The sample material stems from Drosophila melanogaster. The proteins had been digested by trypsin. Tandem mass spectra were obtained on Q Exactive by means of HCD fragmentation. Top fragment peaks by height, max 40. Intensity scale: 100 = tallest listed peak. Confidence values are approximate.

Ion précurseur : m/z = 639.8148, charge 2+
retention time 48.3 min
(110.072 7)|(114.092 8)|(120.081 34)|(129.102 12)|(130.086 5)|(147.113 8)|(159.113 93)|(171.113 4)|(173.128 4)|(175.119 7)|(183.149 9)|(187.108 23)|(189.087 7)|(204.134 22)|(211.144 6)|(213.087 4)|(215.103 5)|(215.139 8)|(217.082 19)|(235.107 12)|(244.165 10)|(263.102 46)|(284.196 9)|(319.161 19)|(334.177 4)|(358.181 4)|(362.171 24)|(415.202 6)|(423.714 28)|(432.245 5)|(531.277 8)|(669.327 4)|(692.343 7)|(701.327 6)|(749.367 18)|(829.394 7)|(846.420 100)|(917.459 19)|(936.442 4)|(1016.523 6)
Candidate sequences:
#1 FDVAPGNQQFR (confident)
Modified residues: none
Calculated mass: 1277.6153 Da
Error: -0.2 ppm
Matched intensity: 54%
Bond coverage: 7 of 10
Protein match: 5'-3' exoribonuclease 2 homolog (Rat1, Q9VM71)
Location: 504-514
Protein's organism: Drosophila melanogaster
Stretches of unproven order: F1-D2, Q8-F10
Ions assigned: 120.081 = Imm-F | 171.113 = internal VA | 175.119 = y1 | 187.108 = internal DV-CO | 215.103 = internal DV | 235.107 = a2 | 263.102 = b2 | 334.177 = a3 | 362.171 = b3 | 423.714 = y7(2+) | 692.343 = y5 | 701.327 = b7 | 749.367 = y6 | 846.420 = y7 | 917.459 = y8 | 1016.523 = y9